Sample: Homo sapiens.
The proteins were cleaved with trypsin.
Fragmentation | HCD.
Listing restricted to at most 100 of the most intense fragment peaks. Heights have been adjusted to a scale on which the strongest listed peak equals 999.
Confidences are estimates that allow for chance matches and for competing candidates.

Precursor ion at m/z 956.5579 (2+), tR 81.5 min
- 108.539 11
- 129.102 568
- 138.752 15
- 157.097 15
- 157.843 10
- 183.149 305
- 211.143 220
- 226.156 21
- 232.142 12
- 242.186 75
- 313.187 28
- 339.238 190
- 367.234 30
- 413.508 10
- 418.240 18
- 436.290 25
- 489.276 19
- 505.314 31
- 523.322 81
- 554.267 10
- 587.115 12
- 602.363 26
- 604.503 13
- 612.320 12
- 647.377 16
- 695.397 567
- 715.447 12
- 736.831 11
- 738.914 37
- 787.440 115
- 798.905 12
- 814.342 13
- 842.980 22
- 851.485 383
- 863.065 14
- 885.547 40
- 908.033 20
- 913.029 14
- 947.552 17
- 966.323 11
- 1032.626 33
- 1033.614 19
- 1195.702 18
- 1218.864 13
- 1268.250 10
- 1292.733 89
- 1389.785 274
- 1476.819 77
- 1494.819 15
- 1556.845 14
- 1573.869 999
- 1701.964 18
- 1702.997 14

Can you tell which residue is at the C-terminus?
Arginine, symbol R.

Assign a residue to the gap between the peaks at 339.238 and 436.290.
The residue mass of proline (P) is 97.053, which matches the gap of 97.052.

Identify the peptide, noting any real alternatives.
PIKPSPPYFGLLLASVGR (near certain, 99%)

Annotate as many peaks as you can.
129.102 -> int(VG-CO) | 157.097 -> int(VG) | 183.149 -> a2+ | 211.143 -> b2+ | 226.156 -> int(KP) | 232.142 -> y2+ | 242.186 -> int(IK) | 313.187 -> int(KPS) | 339.238 -> b3+ | 418.240 -> y4+ | 436.290 -> b4+ | 489.276 -> y5+ | 505.314 -> b5-H2O+ | 523.322 -> b5+ | 602.363 -> y6+ | 695.397 -> y13++ | 715.447 -> y7+ | 738.914 -> y14++ | 787.440 -> y15++ | 842.980 -> y16-NH3++ | 851.485 -> y16++ | 885.547 -> y9+ | 908.033 -> y17++ | 947.552 -> parent-H2O++ | 1032.626 -> y10+ | 1292.733 -> y12+ | 1389.785 -> y13+ | 1476.819 -> y14+ | 1556.845 -> y15-NH3+ | 1573.869 -> y15+ | 1701.964 -> y16+